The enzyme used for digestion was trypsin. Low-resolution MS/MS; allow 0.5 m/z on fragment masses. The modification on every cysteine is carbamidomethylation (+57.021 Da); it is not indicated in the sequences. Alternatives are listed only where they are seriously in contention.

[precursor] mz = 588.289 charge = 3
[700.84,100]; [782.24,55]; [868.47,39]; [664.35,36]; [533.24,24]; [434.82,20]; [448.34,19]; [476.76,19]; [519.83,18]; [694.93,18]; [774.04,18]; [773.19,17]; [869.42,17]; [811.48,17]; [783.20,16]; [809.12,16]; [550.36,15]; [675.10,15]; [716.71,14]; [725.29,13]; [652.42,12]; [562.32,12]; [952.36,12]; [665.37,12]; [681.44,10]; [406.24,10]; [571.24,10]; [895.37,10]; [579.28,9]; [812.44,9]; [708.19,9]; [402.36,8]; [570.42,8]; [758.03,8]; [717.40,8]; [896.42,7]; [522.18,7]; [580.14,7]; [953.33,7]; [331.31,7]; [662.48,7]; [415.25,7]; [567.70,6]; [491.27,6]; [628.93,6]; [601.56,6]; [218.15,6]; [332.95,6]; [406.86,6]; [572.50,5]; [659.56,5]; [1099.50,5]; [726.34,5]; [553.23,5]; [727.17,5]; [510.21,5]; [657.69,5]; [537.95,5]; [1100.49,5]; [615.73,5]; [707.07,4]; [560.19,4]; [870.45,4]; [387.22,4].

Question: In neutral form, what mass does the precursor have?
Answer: M = (m/z − 1.00728) × 3 = 1761.845 Da.

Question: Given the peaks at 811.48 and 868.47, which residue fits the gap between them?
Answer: A difference of 56.99 is observed; it matches glycine (G), residue mass 57.02.

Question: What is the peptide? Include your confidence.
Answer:
1. AEDVFYGLGFMMALAK [near certain]

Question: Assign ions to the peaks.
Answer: [(218.15, "y2"), (331.31, "y3"), (387.22, "a4"), (402.36, "y4"), (406.24, "y7(2+)"), (415.25, "b4"), (434.82, "y8(2+)"), (448.34, "b8(2+)"), (476.76, "b9(2+)"), (491.27, "y9(2+)"), (519.83, "y10(2+)"), (533.24, "y5"), (550.36, "b10(2+)"), (562.32, "b5"), (601.56, "y11(2+)"), (615.73, "b11(2+)"), (664.35, "y6"), (665.37, "y6+i"), (675.10, "y12(2+)"), (681.44, "b12(2+)"), (716.71, "b13(2+)"), (725.29, "b6"), (726.34, "b6+i"), (782.24, "b7 or y14(2+)"), (809.12, "b15(2+)"), (811.48, "y7"), (812.44, "y7+i"), (868.47, "y8"), (869.42, "y8+i"), (895.37, "b8"), (952.36, "b9"), (953.33, "b9+i"), (1099.50, "b10")]

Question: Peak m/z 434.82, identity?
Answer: The ion observed at m/z 434.82 is y8(2+). It represents the last 8 residues (GFMMALAK), charge 2+.

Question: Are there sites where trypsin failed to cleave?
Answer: None were missed.